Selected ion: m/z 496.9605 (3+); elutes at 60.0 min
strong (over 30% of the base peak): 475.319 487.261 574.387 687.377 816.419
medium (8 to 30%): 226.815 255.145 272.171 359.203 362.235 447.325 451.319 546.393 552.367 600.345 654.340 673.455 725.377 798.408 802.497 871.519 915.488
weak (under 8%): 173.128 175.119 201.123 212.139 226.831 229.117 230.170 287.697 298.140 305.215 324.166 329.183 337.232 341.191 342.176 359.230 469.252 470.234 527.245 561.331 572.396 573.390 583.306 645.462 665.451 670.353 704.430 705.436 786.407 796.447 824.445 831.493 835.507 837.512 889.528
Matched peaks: 173.128 is int SI-CO | 175.119 is y1 | 201.123 is int SI | 229.117 is int VE | 255.145 is y2-NH3 | 272.171 is y2 | 305.215 is intact tag | 329.183 is int SIQ | 341.191 is y3-H2O | 342.176 is y3-NH3 | 359.203 is y3 | 362.235 is b1 | 447.325 is a2 | 469.252 is y4-H2O | 470.234 is y4-NH3 | 475.319 is b2 | 487.261 is y4 | 546.393 is a3 | 574.387 is b3 | 600.345 is y5 | 645.462 is a4 | 670.353 is y6-NH3 | 673.455 is b4 | 687.377 is y6 | 798.408 is y7-H2O | 802.497 is b5 | 816.419 is y7 | 871.519 is b6-H2O | 889.528 is b6 | 915.488 is y8
Putative peptide: (+304.21)-GIVVESIQSPR
Probability: 99%
Modifications: a TMTpro tag on the N-terminus; Mass error: -2.4 ppm; Cleavages seen: 10 of 10; Source protein: Sco1/SenC family protein (Bd3223, Q6MID8); Location: 191-201; Observed mass: 1487.860 Da; Order not shown by the fragments: none
Probably mixed in: (+304.21)-YDAAVITK(+304.21)/3 at m/z 496.97, with 451.319 is y1 | 552.367 is y2 | 583.306 is b2 | 654.340 is b3 | 665.451 is y3 | 725.377 is b4 | 824.445 is b5

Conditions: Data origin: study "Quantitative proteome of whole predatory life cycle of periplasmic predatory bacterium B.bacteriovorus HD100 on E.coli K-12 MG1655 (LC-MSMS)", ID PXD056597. Source species: Bdellovibrio bacteriovorus HD100. Sample details: strain: HD100 and K-12 MG1655; material: cell pellet; genotype: wild type; medium: Ca/HEPES buffer. The proteins were cleaved with trypsin. The instrument in this experiment was Orbitrap Fusion Lumos.